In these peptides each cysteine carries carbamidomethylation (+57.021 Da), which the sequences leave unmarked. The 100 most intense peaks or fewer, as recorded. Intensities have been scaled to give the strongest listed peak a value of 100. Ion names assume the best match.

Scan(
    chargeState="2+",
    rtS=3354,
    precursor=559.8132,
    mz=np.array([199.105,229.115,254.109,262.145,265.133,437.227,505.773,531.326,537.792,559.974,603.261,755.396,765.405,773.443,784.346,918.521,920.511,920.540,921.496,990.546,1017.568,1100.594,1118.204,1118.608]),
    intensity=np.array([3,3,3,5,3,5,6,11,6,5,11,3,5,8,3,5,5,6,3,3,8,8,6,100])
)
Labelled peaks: 531.326 = y4, 773.443 = y6 +EI, 920.511 = y7 +F, 1017.568 = y8 +P, 199.105 = b2 +TP, 1118.608 = prec
Putative peptide: TPFEIKVER
Conf.: 0.99
Modifications: none
Formula: C51H83N13O15
Monoisotopic mass: 1117.6132 Da
Precursor mass error: -1.2 ppm
Intensity explained: 60%
Backbone bonds with an ion: 4 of 8
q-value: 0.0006
Measured neutral mass: 1117.612 Da

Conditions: Sample source (organism): Fasciola hepatica. The sample: material: extracellular vesicles from excretory-secretory products; time: adult stage, 5 h culture; extract: gravity flow dialysis isolation. Protein digestion was performed with trypsin.